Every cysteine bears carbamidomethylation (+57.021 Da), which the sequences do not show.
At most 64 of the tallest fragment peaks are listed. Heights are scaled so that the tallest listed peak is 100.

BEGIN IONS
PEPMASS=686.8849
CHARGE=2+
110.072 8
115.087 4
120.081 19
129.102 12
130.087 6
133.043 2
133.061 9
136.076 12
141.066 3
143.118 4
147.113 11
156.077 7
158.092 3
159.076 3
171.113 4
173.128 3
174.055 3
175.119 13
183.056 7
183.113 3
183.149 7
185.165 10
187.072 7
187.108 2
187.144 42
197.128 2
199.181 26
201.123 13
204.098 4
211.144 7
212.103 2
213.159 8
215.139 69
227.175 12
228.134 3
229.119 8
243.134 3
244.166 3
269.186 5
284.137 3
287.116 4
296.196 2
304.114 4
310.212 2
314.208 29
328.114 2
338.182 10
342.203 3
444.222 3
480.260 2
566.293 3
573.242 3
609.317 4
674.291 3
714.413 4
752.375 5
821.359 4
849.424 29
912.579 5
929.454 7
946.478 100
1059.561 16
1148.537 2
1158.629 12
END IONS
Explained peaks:
136.076: imm(Y)
158.092: y1-NH3
175.119: y1
183.149: LP-CO internal
185.165: LV-CO internal
187.144: a2
197.128: b2-H2O
201.123: VE-CO internal
211.144: LP internal
213.159: LV internal
215.139: b2
229.119: VE internal
284.137: PW internal
296.196: b3-H2O
310.212: VLP internal
314.208: b3
338.182: y2
480.260: PPWV internal
566.293: y4
752.375: y5
849.424: y6
929.454: y7-NH3
946.478: y7
1059.561: y8
1158.629: y9
Proposed sequence: TLVLPPWVEYR
ID confidence: 99%
Mods: none
Formula: C67H101N15O16
Theoretical neutral mass: 1371.7551 Da
Explained intensity: 66%
Bond coverage: 8 of 10
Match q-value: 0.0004
Order taken from the database: T1-L2, V8-E9

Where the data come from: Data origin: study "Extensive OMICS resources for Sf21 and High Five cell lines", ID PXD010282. Organisms in this study: Spodoptera frugiperda and Trichoplusia ni. The peptides come from proteins digested with trypsin. Processing: isotope clusters collapsed and converted to charge 1; other peaks left as measured.